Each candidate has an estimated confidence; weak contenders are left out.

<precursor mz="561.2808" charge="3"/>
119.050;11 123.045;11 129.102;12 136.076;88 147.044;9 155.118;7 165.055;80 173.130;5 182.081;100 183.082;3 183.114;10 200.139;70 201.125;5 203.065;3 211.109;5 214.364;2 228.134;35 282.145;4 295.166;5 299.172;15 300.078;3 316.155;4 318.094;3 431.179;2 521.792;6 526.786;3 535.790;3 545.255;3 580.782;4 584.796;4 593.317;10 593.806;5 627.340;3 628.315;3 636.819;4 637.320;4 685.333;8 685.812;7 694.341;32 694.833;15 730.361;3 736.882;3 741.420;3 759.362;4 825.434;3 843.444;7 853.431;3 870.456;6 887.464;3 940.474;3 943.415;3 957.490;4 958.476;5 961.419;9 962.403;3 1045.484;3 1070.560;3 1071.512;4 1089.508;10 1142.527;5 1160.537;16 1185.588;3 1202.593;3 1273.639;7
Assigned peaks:
182.081 → y1
295.166 → y2
228.134 → b2
299.172 → b3
741.420 → b7
870.456 → b8
957.490 → b9
535.790 → b10^2
1185.588 → b11
593.317 → b11^2
636.819 → b12^2
694.341 → b13^2
211.109 → b2-NH3
282.145 → b3-NH3
853.431 → b8-NH3
940.474 → b9-NH3
526.786 → b10-H2O^2
584.796 → b11-NH3^2
628.315 → b12-NH3^2
685.333 → b13-H2O^2
685.812 → b13-NH3^2
200.139 → a2
203.065 → int. DS
318.094 → int. DSD
136.076 → Y immonium
183.082 → y1 13C
637.320 → b12^2 13C
Proposed peptide: NLAKGKEESLDSDLY 99%
Mods: none; Elemental formula: C72H116N18O28; Mass error: -0.0 ppm; Explained intensity: 59%; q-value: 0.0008; Taxon: Homo sapiens

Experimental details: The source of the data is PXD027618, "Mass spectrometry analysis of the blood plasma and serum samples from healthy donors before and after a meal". Material from Homo sapiens was analysed. Experimental condition: material: blood serum; clinical group: healthy; extract: endogenous peptides (below 10 kDa ultrafiltrate, C18 desalted). Digestion enzyme: none used. Acquired on Q Exactive HF.